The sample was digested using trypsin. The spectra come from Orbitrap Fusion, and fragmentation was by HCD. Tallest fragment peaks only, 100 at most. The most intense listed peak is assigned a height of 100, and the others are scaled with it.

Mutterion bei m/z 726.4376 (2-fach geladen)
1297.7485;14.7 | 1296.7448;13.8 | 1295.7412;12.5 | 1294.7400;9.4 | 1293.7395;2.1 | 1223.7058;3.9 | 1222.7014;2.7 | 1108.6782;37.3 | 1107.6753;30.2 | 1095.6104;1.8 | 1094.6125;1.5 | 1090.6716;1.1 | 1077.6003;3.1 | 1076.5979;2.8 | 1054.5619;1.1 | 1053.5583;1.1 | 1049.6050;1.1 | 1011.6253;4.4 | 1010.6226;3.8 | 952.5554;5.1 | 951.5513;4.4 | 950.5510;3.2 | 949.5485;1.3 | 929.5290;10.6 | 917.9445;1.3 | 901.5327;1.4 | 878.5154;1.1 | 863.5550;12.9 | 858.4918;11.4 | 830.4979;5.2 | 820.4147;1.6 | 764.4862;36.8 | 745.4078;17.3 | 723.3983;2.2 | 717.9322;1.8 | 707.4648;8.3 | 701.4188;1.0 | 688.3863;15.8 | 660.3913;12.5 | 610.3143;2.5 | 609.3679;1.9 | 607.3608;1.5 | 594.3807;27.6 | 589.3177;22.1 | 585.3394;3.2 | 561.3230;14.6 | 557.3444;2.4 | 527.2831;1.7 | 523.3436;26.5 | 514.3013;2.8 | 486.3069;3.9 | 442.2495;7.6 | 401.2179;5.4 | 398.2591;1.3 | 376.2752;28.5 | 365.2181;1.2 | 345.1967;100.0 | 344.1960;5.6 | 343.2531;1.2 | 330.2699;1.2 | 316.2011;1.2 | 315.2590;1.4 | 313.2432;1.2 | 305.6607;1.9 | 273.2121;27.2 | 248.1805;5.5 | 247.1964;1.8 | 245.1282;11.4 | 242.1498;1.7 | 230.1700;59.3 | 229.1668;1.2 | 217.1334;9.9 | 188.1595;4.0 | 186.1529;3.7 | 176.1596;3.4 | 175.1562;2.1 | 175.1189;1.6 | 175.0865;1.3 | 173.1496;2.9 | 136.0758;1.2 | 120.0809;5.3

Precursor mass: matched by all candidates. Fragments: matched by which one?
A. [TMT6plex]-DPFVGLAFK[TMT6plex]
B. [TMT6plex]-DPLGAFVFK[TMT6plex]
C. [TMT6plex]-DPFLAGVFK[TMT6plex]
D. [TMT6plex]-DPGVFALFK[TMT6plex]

Answer: A ([TMT6plex]-DPFVGLAFK[TMT6plex]).

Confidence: 99%
Peak labels:
- 120.08: imm F
- 217.13: int PF-CO
- 230.17: whole tag
- 242.15: int GLA
- 245.13: int PF
- 344.20: int PFV
- 345.20: b1
- 376.28: y1
- 401.22: int PFVG
- 442.25: b2
- 514.30: int PFVGL
- 523.34: y2
- 561.32: a3
- 585.34: int PFVGLA
- 589.32: b3
- 594.38: y3
- 660.39: a4
- 688.39: b4
- 707.46: y4
- 745.41: b5
- 764.49: y5
- 830.50: a6
- 858.49: b6
- 863.56: y6
- 901.53: a7
- 929.53: b7
- 1010.62: y7
- 1011.63: y7 13C
- 1076.60: b8
- 1077.60: b8 13C
- 1107.68: y8
- 1108.68: y8 13C